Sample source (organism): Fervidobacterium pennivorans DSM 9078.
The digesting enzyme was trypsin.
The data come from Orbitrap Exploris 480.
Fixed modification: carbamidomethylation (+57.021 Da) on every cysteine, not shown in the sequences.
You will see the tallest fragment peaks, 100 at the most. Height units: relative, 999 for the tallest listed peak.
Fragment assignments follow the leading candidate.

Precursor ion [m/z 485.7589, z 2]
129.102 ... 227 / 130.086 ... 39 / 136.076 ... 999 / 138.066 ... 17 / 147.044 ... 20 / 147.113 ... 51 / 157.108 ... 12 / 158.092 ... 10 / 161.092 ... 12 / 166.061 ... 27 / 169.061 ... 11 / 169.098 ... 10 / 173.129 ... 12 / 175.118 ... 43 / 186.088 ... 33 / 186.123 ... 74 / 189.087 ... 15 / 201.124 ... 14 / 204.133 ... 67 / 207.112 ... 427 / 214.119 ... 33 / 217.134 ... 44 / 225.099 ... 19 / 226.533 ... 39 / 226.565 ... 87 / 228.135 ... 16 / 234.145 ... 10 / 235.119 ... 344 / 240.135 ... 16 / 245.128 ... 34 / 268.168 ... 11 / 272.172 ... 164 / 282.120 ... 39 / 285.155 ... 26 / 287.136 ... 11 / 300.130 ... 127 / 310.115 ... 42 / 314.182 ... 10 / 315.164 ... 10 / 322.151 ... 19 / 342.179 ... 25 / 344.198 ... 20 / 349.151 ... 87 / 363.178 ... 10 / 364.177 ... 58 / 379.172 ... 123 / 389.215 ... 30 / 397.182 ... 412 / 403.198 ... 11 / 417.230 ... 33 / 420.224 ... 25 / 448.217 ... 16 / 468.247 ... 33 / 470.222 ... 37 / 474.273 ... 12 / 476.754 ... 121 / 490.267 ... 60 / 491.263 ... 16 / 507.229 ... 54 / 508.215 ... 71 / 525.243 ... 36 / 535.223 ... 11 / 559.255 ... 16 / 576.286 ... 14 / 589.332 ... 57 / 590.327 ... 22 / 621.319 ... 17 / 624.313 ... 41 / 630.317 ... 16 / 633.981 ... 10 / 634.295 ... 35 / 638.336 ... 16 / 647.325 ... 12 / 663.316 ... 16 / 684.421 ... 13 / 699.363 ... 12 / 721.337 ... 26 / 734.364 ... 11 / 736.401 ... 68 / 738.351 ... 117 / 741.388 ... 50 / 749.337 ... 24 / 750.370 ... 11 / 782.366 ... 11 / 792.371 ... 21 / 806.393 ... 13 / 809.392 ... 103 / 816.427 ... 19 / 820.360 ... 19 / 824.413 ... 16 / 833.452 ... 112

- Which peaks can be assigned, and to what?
  235.119 [b2] | 129.102 [y1-H2O] | 476.754 [parent-H2O^2+] | 833.452 [y8] | 186.123 [y2-H2O] | 736.401 [y7] | 204.133 [y2] | 490.267 [y5] | 364.177 [b3-H2O] | 589.332 [y6] | 147.113 [y1] | 130.086 [y1-NH3] | 417.230 [y8^2+] | 389.215 [y4] | 344.198 [int PFV] | 816.427 [y8-NH3] | 621.319 [b6-H2O] | 824.413 [b8] | 806.393 [b8-H2O] | 287.136 [int TGQ] | 315.164 [y3-NH3] | 314.182 [y3-H2O]

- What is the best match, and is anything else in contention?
  1. HPFVTGQGK | 99%